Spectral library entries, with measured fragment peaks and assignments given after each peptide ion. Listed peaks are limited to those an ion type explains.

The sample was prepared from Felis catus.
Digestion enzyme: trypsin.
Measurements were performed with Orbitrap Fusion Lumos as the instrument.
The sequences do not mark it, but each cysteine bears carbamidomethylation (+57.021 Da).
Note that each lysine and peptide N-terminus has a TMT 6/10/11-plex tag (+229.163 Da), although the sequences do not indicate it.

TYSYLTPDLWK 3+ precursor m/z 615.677
(744.377,100) b(4);
(562.355,92) y(2);
(376.276,88) y(1);
(857.461,60) b(5);
(887.518,57) y(5);
(230.170,55) cleaved tag;
(213.087,52) int(PD);
(581.313,51) b(3);
(958.509,36) b(6);
(675.438,35) y(3);
(790.466,31) y(4);
(716.382,28) a(4);
(726.364,21) b(4)-H2O;
(136.075,18) imm(Y);
(331.218,17) b(1);
(326.172,16) int(PDL);
(563.304,15) b(3)-H2O;
(494.279,13) b(2);
(444.264,13) y(5)^2;
(829.469,13) a(5);
(1170.583,10) b(8);
(930.515,9) a(6);
(940.492,9) b(6)-H2O;
(159.091,9) imm(W);
(185.092,7) int(PD-CO);
(215.139,5) int(LT)
Estimated confidence: very high, 99%

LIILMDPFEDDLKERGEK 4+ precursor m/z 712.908
(641.020,100) y(12)^3;
(928.574,44) b(6);
(961.024,33) y(12)^2;
(569.422,28) b(3);
(456.338,21) b(2);
(682.507,21) b(4);
(230.170,18) cleaved tag;
(478.289,16) y(8)^3;
(439.947,14) y(7)^3;
(838.965,14) y(10)^2;
(774.444,12) y(9)^2;
(343.254,11) b(1);
(912.499,11) y(11)^2;
(716.929,7) y(8)^2;
(1018.536,7) y(13)^2;
(376.276,6) y(1);
(708.410,6) precursor-H2O^4;
(813.550,6) b(5);
(659.415,6) y(7)^2;
(120.081,6) imm(F);
(830.451,5) y(5)-NH3;
(1140.602,5) y(15)^2;
(1084.056,5) y(14)^2;
(516.632,5) y(9)^3;
(952.510,5) y(12)-NH3^2;
(315.259,5) a(1);
(679.698,5) y(13)^3 13C;
(359.724,4) y(4)^2;
(765.933,4) y(9)-NH3^2;
(227.175,4) int(II);
(104.053,4) imm(M);
(760.737,4) y(15)^3;
(562.340,3) y(3);
(217.134,3) int(PF-CO);
(608.667,3) y(11)^3;
(829.962,3) y(10)-H2O^2;
(903.984,3) y(11)-NH3^2;
(708.652,3) precursor-NH3^4;
(245.129,3) int(PF);
(723.043,2) y(14)^3;
(199.181,2) int(II-CO);
(836.125,2) y(17)^3;
(679.358,2) y(13)^3;
(428.342,2) a(2);
(1197.138,2) y(16)^2;
(952.019,2) y(12)-H2O^2;
(650.901,2) y(7)-NH3^2;
(763.097,2) b(15)^3;
(360.160,2) int(LMD)
Estimated confidence: very high, 99%

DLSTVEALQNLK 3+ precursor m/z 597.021
(874.470,100) b(6);
(376.276,92) y(1);
(945.506,89) b(7);
(646.360,86) b(4);
(603.402,74) y(3);
(745.428,72) b(5);
(489.359,48) y(2);
(731.460,47) y(4);
(230.170,39) cleaved tag;
(714.436,34) y(4)-NH3;
(628.350,27) b(4)-H2O;
(317.202,19) a(1);
(1058.591,16) b(8);
(586.375,16) y(3)-NH3;
(102.055,14) imm(E);
(545.312,14) b(3);
(727.415,11) b(5)-H2O;
(844.542,11) y(5);
(927.498,8) b(7)-H2O;
(717.437,7) a(5);
(101.071,5) imm(Q)
Estimated confidence: very high, 99%